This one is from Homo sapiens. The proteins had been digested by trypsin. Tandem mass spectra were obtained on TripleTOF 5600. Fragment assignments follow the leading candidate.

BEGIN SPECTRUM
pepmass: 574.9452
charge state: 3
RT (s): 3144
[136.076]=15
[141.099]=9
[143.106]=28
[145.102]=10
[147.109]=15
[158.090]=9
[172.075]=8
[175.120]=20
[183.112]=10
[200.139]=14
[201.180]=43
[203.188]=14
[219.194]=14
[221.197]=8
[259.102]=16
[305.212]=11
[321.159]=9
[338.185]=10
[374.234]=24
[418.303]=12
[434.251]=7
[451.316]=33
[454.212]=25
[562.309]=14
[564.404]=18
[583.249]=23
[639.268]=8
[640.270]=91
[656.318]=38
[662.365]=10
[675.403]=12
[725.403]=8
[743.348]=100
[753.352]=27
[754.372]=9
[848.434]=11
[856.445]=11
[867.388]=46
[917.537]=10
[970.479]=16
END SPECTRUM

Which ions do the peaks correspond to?
175.120	y1+
338.185	y2+
656.318	y5+
743.348	y6+
856.445	y7+
970.479	y8+
454.212	b1+
583.249	b2+
640.270	b3+
753.352	b4+
867.388	b5+
158.090	y1-NH3+
321.159	y2-NH3+
136.076	immonium Y
305.212	cleaved tag

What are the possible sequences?
(+304.21)-C(+45.99)EGINISGNFYR, probability 0.99

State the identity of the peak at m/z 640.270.
mz=640.270; ion=b3+; description=the first 3 residues (CEG), charge 1+